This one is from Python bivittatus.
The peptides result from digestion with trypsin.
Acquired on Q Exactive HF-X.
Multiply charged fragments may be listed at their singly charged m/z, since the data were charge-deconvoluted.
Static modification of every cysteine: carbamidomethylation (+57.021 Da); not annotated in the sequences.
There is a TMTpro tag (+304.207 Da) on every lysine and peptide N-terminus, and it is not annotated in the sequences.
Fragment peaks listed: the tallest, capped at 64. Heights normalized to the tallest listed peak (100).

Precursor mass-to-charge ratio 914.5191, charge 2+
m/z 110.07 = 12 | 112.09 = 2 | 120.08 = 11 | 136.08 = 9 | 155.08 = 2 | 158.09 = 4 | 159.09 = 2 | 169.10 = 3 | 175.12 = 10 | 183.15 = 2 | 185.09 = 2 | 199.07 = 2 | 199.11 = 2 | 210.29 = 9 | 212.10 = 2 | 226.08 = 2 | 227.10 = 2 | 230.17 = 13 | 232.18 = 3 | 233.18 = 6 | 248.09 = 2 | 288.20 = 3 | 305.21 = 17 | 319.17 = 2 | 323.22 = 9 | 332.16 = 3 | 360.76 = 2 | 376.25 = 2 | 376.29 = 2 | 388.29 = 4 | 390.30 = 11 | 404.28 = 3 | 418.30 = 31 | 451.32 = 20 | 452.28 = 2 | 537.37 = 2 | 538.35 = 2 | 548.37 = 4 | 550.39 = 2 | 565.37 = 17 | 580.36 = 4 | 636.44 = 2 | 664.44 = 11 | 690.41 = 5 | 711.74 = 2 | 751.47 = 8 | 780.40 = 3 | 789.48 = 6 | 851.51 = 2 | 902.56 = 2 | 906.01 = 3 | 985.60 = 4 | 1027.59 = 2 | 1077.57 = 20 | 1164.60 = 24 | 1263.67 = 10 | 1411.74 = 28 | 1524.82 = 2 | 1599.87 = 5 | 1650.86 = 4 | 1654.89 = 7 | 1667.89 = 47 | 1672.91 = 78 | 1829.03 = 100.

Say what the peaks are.
112.09 imm(R-NH3); 120.08 imm(F); 158.09 y1-NH3+; 175.12 y1+; 305.21 cleaved tag; 319.17 y3+; 390.30 a1+; 418.30 b1+; 537.37 a2+; 565.37 b2+; 636.44 a3+; 664.44 b3+; 751.47 b4+; 780.40 y8+; 906.01 p-NH3++; 1077.57 y11+; 1164.60 y12+; 1263.67 y13+

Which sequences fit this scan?
LFVSPSLGGSFLSGR
Estimated probability: 0.99